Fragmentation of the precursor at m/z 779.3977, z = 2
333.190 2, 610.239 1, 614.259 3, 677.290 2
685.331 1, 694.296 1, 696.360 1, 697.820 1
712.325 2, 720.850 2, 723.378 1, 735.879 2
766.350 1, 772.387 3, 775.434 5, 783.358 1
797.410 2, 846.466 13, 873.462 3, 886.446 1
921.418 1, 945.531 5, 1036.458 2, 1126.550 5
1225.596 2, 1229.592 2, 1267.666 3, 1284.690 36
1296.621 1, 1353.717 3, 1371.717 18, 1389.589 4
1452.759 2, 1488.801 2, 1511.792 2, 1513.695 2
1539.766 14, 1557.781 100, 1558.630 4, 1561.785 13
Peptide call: DASPNQVAEK[hydroxyisobutyryl]VASR [0.85]
PTMs: hydroxyisobutyrylation on K10; Elemental formula: C64H108N20O25; Calculated monoisotopic mass: 1556.7794 Da; Bond coverage: 8 of 13; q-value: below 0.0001; Protein: ER membrane protein complex subunit 8 (Emc8, O70378); Protein positions: 98-111; Protein's organism: Mus musculus; Observed mass: 1556.781 Da; Order taken from the database: D1-A2, P4-Q6, E9-K10, S13-R14
Fragment annotation:
333.190 2 "y3", 610.239 1 "none", 614.259 3 "none", 677.290 2 "none"
685.331 1 "none", 694.296 1 "none", 696.360 1 "none", 697.820 1 "none"
712.325 2 "b7", 720.850 2 "none", 723.378 1 "none", 735.879 2 "none"
766.350 1 "b8-17", 772.387 3 "none", 775.434 5 "y6", 783.358 1 "b8"
797.410 2 "none", 846.466 13 "y7", 873.462 3 "none", 886.446 1 "none"
921.418 1 "none", 945.531 5 "y8", 1036.458 2 "none", 1126.550 5 "b10"
1225.596 2 "b11", 1229.592 2 "none", 1267.666 3 "y11-17", 1284.690 36 "y11"
1296.621 1 "b12", 1353.717 3 "y12-18", 1371.717 18 "y12", 1389.589 4 "none"
1452.759 2 "none", 1488.801 2 "none", 1511.792 2 "none", 1513.695 2 "none"
1539.766 14 "none", 1557.781 100 "prec", 1558.630 4 "none", 1561.785 13 "none"

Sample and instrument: Biological source: Mus musculus. Experimental condition: material: kidney. Digestion: trypsin. Spectra were acquired on timsTOF Pro. The peak lists were processed by MaxQuant, which moves fragments of known charge to their 1+ m/z.